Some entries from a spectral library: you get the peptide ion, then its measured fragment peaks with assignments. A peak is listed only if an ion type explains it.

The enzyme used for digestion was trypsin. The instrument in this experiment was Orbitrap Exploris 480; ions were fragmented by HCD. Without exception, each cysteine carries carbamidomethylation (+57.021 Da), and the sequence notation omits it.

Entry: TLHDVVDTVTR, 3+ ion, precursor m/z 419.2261
110.071, 334 = Imm-H
158.092, 73 = y1-NH3
173.128, 111 = internal TV-CO
175.119, 430 = y1
187.144, 225 = a2
189.087, 78 = internal DT-CO
197.128, 66 = b2-H2O
201.124, 66 = internal TV
217.082, 79 = internal DT
234.115, 81 = b4(2+)
253.093, 246 = internal HD
259.140, 189 = y2-NH3
276.167, 681 = y2
287.154, 65 = y5-H2O(2+)
352.162, 140 = internal HDV
352.197, 117 = b3
375.235, 470 = y3
449.215, 75 = b4-H2O
467.225, 613 = b4
476.283, 569 = y4
521.270, 70 = y9(2+)
538.299, 205 = a5
548.284, 109 = b5-H2O
566.295, 781 = b5
573.299, 320 = y5-H2O
591.310, 999 = y5
665.362, 122 = b6
780.389, 95 = b7
Reliability: confident

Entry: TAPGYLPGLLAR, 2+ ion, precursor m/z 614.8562
136.076, 185 = Imm-Y
141.102, 36 = internal AP-CO
143.118, 58 = internal GL-CO
145.097, 144 = a2
155.082, 203 = b2-H2O
169.097, 55 = internal AP
171.113, 33 = internal GL
173.092, 92 = b2
175.119, 122 = y1
242.150, 48 = a3
318.145, 452 = internal PGY
431.229, 149 = internal PGYL
528.814, 344 = y10(2+)
626.399, 999 = y6
739.483, 201 = y7
902.546, 110 = y8
959.568, 231 = y9
1056.623, 167 = y10
Reliability: confident

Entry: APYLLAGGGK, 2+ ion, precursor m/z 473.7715
129.102, 383 = y1-H2O
130.086, 121 = y1-NH3
136.076, 537 = Imm-Y
141.102, 644 = a2
147.113, 236 = y1
157.134, 87 = internal LA-CO
169.097, 454 = b2
185.129, 164 = internal LA
199.180, 479 = internal LL-CO
204.134, 175 = y2
227.175, 123 = internal LL
233.128, 347 = internal PY-CO
244.129, 67 = y3-NH3
249.160, 115 = internal YL-CO
261.123, 305 = internal PY
261.155, 80 = y3
277.155, 89 = internal YL
318.177, 273 = y4
332.160, 162 = b3
374.207, 155 = internal PYL
389.214, 426 = y5
438.253, 873 = y9(2+)
445.246, 83 = b4
502.298, 705 = y6
615.382, 858 = y7
778.446, 999 = y8
875.499, 122 = y9
Reliability: confident